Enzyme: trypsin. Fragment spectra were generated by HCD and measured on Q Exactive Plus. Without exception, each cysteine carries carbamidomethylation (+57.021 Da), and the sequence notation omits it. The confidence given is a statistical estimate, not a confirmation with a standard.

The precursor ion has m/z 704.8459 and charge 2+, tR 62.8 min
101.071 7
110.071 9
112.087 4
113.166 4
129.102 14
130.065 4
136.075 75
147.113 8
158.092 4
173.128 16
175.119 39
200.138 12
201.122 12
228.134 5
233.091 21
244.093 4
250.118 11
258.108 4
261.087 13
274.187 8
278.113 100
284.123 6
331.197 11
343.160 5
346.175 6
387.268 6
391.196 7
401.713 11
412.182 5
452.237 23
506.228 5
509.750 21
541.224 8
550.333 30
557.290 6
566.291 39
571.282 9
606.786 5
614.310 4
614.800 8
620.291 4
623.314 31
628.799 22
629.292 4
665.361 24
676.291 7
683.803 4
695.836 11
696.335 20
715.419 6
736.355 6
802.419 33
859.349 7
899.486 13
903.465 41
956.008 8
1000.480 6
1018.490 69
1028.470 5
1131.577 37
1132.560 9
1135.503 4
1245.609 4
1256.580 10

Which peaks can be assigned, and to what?
b2: 278.113
Imm-Y: 136.075
y8: 1018.490
y7: 903.465
y9 2+: 566.291
y1: 175.119
y9: 1131.577
y6: 802.419
y10 2+: 623.314
y4: 550.333
y5: 665.361
y7 2+: 452.237
y8 2+: 509.750
parent-NH3 2+: 696.335
b2-NH3: 261.087
internal-NI-CO: 200.138
a2: 250.118
parent-H2O 2+: 695.836
y6 2+: 401.713
Imm-H: 110.071
y10-NH3 2+: 614.800
y2: 274.187
b7: 859.349
b3: 391.196
y9-H2O 2+: 557.290
y8-H2O: 1000.480
y3: 387.268
b4: 506.228
internal-NI: 228.134
internal-NID: 343.160
Imm-R-NH3: 112.087
y10: 1245.609
b9: 1135.503
y10-H2O 2+: 614.310
y1-NH3: 158.092

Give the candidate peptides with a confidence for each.
#1 YNIDTHDYLVR: 99%